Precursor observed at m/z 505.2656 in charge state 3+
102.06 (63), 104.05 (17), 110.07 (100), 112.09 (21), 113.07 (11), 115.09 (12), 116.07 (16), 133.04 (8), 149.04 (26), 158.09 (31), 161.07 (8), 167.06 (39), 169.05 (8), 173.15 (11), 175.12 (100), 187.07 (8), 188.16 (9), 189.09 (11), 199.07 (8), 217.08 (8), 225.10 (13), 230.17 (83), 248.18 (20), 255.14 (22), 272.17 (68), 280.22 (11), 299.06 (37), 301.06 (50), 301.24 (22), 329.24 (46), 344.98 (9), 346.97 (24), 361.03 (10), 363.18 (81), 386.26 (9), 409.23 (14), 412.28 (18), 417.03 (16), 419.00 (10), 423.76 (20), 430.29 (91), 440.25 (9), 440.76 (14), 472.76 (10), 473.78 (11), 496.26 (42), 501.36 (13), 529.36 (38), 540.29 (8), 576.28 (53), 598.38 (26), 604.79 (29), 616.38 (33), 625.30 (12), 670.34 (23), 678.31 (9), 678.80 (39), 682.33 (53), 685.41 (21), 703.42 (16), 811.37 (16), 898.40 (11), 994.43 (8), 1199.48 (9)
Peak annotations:
- E immonium, 102.06
- H immonium, 110.07
- R-NH3 immonium, 112.09
- y1-NH3, 158.09
- y1, 175.12
- int. EG, 187.07
- int. SE-CO, 189.09
- int. SE-H2O, 199.07
- int. SE, 217.08
- int. SH, 225.10
- cleaved tag, 230.17
- y2-NH3, 255.14
- y2, 272.17
- a1, 301.24
- b1, 329.24
- y3, 409.23
- b2-H2O, 412.28
- b2, 430.29
- y4, 496.26
- a3, 501.36
- b3, 529.36
- b4-H2O, 598.38
- b4, 616.38
- y5, 625.30
- b11^2, 670.34
- y6, 682.33
- b5-H2O, 685.41
- b5, 703.42
- y7, 811.37
- y8, 898.40
Sequences that fit:
1. (tmt)-VTVSSEGESHPR | 0.99
Modified residues: a TMT 6/10/11-plex tag on the N-terminus
Elemental formula: C60[13C]4H105N18[15N]O23
Theoretical neutral mass: 1512.7735 Da
Error: +1.0 ppm
Share of listed intensity explained: 61%
Protein match: Ig mu chain C region (A0A3Q1M032)
Residues: 41-52
Taxon: Bos taurus
Measured neutral mass: 1512.775 Da
Specificity: one end was not made by the enzyme
Residues the ladder does not order: none

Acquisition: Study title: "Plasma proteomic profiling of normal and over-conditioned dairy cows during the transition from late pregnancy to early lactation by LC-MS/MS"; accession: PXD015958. This one is from Bos taurus. Conditions of this sample: strain: Holstein; material: blood plasma. The sample was digested using trypsin. The instrument used was Q Exactive Plus.